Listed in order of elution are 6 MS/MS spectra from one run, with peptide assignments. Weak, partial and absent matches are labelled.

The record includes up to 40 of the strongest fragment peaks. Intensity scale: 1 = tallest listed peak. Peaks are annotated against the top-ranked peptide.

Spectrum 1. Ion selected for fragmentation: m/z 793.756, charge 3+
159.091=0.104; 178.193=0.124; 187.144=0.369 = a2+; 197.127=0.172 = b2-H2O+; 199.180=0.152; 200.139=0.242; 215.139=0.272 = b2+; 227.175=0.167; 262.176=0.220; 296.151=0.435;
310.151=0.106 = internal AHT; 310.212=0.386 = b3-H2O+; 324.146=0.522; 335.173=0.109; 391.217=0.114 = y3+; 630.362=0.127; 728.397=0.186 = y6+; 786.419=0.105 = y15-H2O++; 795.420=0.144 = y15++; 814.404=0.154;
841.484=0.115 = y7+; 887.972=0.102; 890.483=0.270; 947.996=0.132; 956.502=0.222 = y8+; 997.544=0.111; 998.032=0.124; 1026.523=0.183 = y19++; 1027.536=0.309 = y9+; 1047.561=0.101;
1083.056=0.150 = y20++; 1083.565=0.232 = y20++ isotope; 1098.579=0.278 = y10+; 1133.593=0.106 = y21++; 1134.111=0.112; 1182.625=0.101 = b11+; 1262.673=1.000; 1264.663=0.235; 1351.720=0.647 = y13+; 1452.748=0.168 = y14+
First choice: LTLYDIAHTPGVAADLSHIE[Methyl]TK [40%]; alternatively LTLYDIAHTPGVAADLSHIETK[Methyl] [15%]; alternatively something unlisted [45%]
The fragments leave the site open.

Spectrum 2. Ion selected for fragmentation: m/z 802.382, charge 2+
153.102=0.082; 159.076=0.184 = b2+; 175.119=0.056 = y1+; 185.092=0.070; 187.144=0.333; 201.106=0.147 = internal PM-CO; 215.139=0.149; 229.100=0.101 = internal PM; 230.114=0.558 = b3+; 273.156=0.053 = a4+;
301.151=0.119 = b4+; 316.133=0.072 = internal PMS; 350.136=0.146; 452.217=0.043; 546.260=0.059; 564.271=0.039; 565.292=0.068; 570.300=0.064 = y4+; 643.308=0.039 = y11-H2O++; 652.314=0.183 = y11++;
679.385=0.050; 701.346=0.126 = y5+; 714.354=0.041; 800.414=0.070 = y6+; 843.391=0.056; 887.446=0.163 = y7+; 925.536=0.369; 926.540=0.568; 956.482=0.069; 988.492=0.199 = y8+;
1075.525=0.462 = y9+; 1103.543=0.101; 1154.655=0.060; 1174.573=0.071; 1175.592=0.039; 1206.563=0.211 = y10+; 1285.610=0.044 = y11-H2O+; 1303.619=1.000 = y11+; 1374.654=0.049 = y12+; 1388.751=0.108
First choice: TGAAPMSTSVMTFFR [99%]

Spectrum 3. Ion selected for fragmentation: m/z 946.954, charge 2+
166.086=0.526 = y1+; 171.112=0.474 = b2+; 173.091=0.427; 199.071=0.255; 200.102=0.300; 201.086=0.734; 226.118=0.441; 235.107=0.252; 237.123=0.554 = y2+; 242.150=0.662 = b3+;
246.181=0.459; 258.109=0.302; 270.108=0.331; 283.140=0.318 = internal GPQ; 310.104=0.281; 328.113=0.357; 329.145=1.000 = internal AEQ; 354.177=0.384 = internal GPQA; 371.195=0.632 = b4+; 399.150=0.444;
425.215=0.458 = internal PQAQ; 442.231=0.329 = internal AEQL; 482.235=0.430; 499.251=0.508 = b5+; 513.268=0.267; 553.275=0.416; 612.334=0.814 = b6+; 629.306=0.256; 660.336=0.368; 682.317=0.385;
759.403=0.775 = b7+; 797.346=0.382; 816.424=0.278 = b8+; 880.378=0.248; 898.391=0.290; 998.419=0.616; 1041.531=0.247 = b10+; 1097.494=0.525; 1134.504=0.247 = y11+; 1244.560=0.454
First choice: AVAEQLFGPQAQAEN[Deamidated]TAF [85%]; alternatively AVAEQLFGPQAQ[Deamidated]AENTAF [15%]
The fragments leave the site open.

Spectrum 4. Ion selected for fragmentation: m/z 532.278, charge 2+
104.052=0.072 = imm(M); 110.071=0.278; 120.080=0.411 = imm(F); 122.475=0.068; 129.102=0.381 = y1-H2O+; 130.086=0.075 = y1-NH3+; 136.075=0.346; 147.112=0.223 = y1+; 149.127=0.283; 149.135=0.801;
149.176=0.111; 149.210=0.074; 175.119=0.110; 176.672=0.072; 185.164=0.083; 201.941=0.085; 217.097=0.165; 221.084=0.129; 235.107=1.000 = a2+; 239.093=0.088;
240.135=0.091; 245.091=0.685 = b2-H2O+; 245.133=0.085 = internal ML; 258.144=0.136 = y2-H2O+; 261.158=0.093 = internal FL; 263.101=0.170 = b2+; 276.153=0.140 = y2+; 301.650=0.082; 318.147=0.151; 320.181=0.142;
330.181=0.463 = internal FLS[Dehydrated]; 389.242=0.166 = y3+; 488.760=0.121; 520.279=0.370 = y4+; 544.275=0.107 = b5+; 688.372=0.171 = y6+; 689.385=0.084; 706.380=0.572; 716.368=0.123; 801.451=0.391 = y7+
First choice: DFLS[Dehydrated]VMLEK [40%]; alternatively D[Dehydrated]FLSVMLEK [40%]; alternatively something unlisted [20%]
The fragments leave the site open.

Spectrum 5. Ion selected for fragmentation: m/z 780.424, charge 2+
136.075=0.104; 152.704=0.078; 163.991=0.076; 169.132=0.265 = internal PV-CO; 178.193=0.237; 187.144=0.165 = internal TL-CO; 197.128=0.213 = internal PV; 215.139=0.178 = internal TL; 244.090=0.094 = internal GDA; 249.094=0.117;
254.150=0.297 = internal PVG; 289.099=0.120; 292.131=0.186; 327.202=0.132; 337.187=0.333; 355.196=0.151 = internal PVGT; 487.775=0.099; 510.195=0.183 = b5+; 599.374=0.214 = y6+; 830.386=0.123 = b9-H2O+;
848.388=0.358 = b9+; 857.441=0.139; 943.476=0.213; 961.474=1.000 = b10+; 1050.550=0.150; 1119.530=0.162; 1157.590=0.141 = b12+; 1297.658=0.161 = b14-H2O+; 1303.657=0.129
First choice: EGDAHPLGALPVGTLI [90%]

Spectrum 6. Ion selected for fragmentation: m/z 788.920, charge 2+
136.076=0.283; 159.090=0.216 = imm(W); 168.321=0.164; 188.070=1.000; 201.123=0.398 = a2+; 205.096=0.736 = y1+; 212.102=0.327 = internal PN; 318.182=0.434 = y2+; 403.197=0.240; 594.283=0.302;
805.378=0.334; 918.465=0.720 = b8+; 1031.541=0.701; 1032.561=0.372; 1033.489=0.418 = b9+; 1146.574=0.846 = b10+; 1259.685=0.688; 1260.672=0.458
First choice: DIPNILDHDLIIW [90%]

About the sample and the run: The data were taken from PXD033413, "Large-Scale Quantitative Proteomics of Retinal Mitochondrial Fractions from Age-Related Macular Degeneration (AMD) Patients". Origin (species): Homo sapiens. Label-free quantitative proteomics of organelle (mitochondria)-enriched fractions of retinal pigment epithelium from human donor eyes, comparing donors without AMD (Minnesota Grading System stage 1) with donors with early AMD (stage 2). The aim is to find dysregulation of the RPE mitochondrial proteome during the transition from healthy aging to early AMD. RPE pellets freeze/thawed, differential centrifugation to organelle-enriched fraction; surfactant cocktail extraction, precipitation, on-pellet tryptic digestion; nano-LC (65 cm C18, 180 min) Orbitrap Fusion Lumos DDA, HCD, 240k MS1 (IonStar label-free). Recorded for this sample: material: retinal pigment epithelium, organelle-enriched fraction; clinical group: early AMD (Minnesota Grading System stage 2). The digest was prepared with trypsin. Run on Orbitrap Fusion Lumos.